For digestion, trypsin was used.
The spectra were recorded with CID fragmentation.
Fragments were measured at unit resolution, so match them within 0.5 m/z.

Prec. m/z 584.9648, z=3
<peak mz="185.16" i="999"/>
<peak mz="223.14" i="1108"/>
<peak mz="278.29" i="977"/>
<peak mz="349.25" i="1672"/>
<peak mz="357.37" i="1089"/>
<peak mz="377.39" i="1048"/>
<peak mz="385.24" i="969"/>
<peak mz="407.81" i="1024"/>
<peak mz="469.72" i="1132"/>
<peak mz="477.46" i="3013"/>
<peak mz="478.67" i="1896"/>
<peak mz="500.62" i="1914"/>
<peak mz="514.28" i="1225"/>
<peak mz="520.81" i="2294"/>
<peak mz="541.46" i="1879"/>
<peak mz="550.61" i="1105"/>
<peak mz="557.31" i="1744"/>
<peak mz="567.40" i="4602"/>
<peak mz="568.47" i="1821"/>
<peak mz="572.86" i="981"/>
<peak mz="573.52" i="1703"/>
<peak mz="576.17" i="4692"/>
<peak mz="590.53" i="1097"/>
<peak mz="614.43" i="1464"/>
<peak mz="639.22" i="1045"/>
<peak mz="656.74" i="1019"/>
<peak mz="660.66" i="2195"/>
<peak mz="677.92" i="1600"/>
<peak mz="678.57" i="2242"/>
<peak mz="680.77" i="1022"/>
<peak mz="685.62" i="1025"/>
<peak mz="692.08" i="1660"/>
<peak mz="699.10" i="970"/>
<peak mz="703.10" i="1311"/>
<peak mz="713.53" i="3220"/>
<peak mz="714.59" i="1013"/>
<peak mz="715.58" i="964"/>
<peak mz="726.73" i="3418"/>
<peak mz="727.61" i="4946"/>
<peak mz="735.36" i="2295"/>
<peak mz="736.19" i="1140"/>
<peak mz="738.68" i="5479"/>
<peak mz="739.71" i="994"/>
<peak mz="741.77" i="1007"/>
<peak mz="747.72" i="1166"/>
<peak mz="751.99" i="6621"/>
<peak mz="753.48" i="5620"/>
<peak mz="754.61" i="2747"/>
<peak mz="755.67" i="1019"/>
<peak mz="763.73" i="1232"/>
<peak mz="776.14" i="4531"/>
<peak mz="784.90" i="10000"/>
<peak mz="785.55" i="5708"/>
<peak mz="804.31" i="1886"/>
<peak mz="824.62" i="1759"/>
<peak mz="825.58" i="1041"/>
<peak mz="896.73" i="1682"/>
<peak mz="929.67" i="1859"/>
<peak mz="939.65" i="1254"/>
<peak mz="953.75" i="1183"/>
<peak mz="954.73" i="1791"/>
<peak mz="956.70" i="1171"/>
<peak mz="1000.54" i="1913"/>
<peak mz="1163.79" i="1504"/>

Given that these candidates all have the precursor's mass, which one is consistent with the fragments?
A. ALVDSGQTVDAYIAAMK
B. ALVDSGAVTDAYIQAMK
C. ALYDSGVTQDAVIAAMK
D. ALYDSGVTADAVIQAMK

Which one? B, ALVDSGAVTDAYIQAMK. Matched fragment ions of the b and y series: 7 for A, 18 for B, 7 for C and 10 for D.

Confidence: 99%
Marked peaks: 185.16 (b2) | 278.29 (y2) | 349.25 (y3) | 357.37 (b8(2+)) | 377.39 (y6(2+)) | 407.81 (b9(2+)) | 477.46 (y4) | 520.81 (y9(2+)) | 573.52 (b12-18(2+) or y5-17) | 590.53 (y5) | 614.43 (b7) | 639.22 (b13(2+)) | 677.92 (y13(2+)) | 703.10 (b14(2+)) | 713.53 (b8) | 714.59 (b8 13C) | 738.68 (b15(2+)) | 753.48 (y6) | 754.61 (y6 13C) | 776.14 (y15-18(2+)) | 784.90 (y15(2+)) | 804.31 (b16(2+)) | 824.62 (y7) | 825.58 (y7 13C) | 929.67 (b10) | 939.65 (y8) | 1000.54 (b11) | 1163.79 (b12)